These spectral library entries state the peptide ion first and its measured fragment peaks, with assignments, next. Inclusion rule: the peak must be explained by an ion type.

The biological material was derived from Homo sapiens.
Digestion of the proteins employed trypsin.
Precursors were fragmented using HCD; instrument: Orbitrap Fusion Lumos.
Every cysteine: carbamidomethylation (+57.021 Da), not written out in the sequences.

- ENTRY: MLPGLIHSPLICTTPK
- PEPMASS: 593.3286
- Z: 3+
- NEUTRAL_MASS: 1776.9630
(129.103,3) = y_1-H2O
(147.113,3) = y_1
(155.082,8) = PG internal
(183.150,5) = LP-CO internal
(211.145,18) = LP internal
(217.138,100) = a_2
(225.099,5) = HS internal
(226.156,5) = y_2-H2O
(244.167,27) = y_2
(245.133,19) = b_2
(251.151,3) = IH internal
(268.167,25) = LPG internal
(345.215,4) = y_3
(381.251,9) = LPGL internal
(446.263,3) = y_4
(465.262,13) = y_8^2
(508.778,3) = y_9^2
(511.956,16) = y_14^3
(518.311,15) = PGLIH internal
(568.302,4) = y_10-H2O^2
(577.308,8) = y_10^2
(587.333,10) = p-H2O^3
(605.344,12) = PGLIHS internal
(606.294,15) = y_5
(633.850,2) = y_11^2
(709.897,5) = y_13-H2O^2
(718.904,8) = y_13^2
(719.386,13) = y_6
(758.425,10) = y_14-H2O^2
(767.430,60) = y_14^2
(823.972,2) = y_15^2
(832.463,5) = y_7
(929.516,33) = y_8
(1016.548,24) = y_9
(1135.591,2) = y_10-H2O
(1153.606,21) = y_10
(1266.693,2) = y_11
//
Assignment confidence: 0.99